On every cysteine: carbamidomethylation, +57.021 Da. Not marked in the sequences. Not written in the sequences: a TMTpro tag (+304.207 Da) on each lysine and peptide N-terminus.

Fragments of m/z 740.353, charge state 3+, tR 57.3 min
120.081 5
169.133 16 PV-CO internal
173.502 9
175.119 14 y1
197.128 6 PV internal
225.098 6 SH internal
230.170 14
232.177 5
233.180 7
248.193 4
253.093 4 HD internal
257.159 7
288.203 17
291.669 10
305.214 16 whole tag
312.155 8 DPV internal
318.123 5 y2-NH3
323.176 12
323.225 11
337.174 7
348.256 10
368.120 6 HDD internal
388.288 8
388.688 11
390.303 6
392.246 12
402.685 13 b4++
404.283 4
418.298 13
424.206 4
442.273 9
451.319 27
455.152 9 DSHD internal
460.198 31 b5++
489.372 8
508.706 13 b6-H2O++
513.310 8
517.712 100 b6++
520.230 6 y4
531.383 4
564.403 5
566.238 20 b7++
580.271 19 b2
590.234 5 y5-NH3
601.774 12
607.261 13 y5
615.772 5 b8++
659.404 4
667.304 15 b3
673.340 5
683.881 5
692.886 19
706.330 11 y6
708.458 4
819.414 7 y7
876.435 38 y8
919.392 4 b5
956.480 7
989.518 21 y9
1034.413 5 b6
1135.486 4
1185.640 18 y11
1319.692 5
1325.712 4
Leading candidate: CDSHDDPVLGLVSGQCR
ID confidence: secure, 99%
Formula: C84[13C]7H148N26[15N]2O32S2; Bond coverage: 13 of 16; Protein match: Laminin subunit beta-2 (Lamb2, P15800); Protein's organism: Rattus norvegicus; Precursor neutral mass: 2218.037 Da

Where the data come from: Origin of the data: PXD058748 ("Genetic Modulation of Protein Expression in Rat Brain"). Material from Rattus norvegicus was analysed. Sample conditions: material: whole brain. Protease used: trypsin. Which instrument and fragmentation? Orbitrap Fusion and HCD.